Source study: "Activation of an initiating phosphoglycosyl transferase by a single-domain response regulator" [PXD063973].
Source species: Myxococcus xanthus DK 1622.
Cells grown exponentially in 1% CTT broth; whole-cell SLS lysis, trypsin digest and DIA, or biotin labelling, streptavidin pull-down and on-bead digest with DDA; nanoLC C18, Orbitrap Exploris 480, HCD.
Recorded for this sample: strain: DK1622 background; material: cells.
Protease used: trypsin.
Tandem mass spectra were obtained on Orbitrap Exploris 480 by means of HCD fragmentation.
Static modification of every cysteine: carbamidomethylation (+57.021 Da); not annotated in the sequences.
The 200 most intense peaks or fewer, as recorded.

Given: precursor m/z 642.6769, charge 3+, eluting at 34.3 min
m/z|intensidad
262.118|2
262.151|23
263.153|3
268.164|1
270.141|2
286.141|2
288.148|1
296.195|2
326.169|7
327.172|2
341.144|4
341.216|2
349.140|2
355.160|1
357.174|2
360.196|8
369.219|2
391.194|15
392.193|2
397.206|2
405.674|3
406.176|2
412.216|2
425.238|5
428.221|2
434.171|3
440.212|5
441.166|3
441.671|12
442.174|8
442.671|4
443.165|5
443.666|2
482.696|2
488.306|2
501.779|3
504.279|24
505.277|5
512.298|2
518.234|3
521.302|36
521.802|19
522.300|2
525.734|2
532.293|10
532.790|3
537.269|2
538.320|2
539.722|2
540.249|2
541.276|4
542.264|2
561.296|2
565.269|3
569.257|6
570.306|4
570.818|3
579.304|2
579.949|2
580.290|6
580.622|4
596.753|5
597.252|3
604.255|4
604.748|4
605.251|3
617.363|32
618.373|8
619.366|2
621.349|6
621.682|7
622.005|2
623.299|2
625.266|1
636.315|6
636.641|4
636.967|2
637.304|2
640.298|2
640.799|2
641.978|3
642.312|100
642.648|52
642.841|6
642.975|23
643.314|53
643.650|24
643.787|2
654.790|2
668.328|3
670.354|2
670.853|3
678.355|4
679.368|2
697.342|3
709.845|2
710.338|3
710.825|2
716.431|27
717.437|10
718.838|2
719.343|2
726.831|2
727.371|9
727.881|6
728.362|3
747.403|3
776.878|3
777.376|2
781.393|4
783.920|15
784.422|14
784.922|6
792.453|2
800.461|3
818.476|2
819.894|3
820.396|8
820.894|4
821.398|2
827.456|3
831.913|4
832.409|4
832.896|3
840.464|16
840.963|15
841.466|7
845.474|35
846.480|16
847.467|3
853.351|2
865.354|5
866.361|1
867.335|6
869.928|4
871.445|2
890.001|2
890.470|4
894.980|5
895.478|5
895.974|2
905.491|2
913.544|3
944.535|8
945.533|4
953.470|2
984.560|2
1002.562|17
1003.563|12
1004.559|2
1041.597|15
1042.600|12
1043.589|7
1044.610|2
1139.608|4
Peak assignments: b3-CH4SO 296.20 | b3 360.20 | y8^2 501.78 | y9^2 570.31 | y11^2 670.35 | y11^2 isotope 670.85 | y12^2 727.37 | y13^2 783.92 | y13^2 isotope 784.42 | y13^2 2nd isotope 784.92 | y14^2 840.46 | y14^2 isotope 840.96 | y14^2 2nd isotope 841.47 | y15^2 890.00 | y8-H2O 984.56 | y8 1002.56 | y8 isotope 1003.56 | y8 2nd isotope 1004.56 | y9 1139.61
Putative peptide: M[Oxidation]VILNAEHPDILEFIR
P(correct): 0.90
Mods: oxidation on M1 | Elemental formula: C87H140N22O25S | Calculated mass: 1925.0081 Da | Intensity explained: 14% | Bond coverage: 7 of 15 | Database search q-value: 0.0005 | Observed mass: 1925.009 Da